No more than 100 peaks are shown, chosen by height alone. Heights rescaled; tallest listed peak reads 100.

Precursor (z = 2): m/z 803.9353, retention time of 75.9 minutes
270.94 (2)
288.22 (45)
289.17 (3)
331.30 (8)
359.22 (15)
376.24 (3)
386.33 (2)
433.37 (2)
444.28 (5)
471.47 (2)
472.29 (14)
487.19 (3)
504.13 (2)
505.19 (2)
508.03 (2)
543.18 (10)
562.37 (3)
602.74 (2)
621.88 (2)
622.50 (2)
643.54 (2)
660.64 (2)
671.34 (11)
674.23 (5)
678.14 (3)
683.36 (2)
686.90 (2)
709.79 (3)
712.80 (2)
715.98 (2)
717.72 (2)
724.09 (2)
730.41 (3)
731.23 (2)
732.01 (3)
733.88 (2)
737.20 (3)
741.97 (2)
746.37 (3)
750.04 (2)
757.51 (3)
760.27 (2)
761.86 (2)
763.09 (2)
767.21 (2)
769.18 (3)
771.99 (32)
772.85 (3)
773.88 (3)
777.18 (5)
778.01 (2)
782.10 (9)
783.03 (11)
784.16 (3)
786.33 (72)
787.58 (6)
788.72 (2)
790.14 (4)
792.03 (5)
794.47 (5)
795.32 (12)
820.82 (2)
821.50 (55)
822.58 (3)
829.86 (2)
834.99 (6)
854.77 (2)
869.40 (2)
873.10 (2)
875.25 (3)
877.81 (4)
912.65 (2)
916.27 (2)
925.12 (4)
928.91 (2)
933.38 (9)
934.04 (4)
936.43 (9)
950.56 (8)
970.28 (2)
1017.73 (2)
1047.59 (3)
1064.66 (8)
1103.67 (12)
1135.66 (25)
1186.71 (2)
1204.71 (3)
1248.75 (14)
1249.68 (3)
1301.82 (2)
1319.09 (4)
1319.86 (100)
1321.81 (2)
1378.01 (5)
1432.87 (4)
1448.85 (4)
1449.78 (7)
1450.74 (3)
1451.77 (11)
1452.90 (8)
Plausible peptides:
#1 [+229.1629]-EIAQDFK[+42.0106]TDLR [99%]
Chemical formula: C68[13C]4H116N17[15N]O23; Monoisotopic mass: 1605.8565 Da; Mass error: -0.3 ppm; Explained intensity: 60%; Backbone bonds with an ion: 10 of 10; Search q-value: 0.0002; Neutral mass: 1605.856 Da; Residues whose order the peaks leave open: none
Matched peaks: y2 = 288.22; y6 = 821.50; y7 = 936.43; y8 = 1064.66; y9 = 1135.66; y10 = 1248.75; b1 = 359.22; b2 = 472.29; b3 = 543.18; b4 = 671.34; b5 = 786.33; b6 = 933.38; b7 = 1103.67; b8 = 1204.71; b9 = 1319.86; b10 = 1432.87; y4-NH3 = 487.19; y8-NH3 = 1047.59; a1 = 331.30; a2 = 444.28; y6+i = 822.58; y10+i = 1249.68

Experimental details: The biological source of the sample is Homo sapiens. Experimental condition: material: cells; health: high grade serous ovarian cancer; extract: acetyl-lysine peptide enrichment (acetylome); multiplexed conditions: cell line pairs (platinum-sensitive and resistant), carboplatin 8 h, 24 h or vehicle, plus bridge channel. The protease here was trypsin. The measurements used Orbitrap Fusion as the mass spectrometer and CID for fragmentation. The fragment scans are low resolution (about ±0.5 m/z).